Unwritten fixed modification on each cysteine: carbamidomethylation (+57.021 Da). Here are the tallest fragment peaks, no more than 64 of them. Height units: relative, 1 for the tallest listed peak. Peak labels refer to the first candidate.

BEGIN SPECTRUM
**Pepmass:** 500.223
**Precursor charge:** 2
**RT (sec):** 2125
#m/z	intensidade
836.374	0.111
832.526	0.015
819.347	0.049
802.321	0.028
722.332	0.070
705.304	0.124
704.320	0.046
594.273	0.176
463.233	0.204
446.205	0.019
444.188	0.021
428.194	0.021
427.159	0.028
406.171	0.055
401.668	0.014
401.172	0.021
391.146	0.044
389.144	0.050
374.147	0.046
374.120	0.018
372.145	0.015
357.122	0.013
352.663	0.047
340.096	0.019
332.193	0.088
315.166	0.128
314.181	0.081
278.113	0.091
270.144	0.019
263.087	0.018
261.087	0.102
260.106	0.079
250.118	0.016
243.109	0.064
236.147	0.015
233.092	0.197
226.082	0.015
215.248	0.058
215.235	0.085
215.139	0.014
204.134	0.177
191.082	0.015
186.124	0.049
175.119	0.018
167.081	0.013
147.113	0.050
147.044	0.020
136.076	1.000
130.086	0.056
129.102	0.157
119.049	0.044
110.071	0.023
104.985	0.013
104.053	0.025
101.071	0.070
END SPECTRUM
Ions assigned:
  101.071 immonium Q
  104.053 immonium M
  129.102 y1-18
  130.086 y1-17
  136.076 immonium Y
  147.113 y1
  186.124 y2-18
  204.134 y2
  243.109 int(NQ)
  250.118 a2
  260.106 b2-18
  261.087 b2-17
  263.087 int(MM)
  278.113 b2
  314.181 y3-18
  315.166 y3-17
  332.193 y3
  374.147 int(NQM)
  389.144 b3-17
  391.146 int(QMM)
  406.171 b3
  446.205 y4-17
  463.233 y4
  594.273 y5
  705.304 y6-17
  722.332 y6
  819.347 y7-17
  836.374 y7
Leading candidate: YNQMMQGK
Estimated probability: 0.99
Also possible: nothing close
Share of listed intensity explained: 79%
Residues the ladder does not order: none

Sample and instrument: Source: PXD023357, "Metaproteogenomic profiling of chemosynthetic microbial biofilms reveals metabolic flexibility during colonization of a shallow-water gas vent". Sample details: organism: microbial mat metagenome (Epsilon- and Gammaproteobacteria); material: filamentous microbial biofilm; setting: shallow-water marine gas vent, about 3 m depth; extract: total protein, Laemmli buffer and urea, in-gel trypsin digest; method: label-free nanoLC-MS/MS, C18, Q Exactive HF, data-dependent acquisition. Cleaved with trypsin.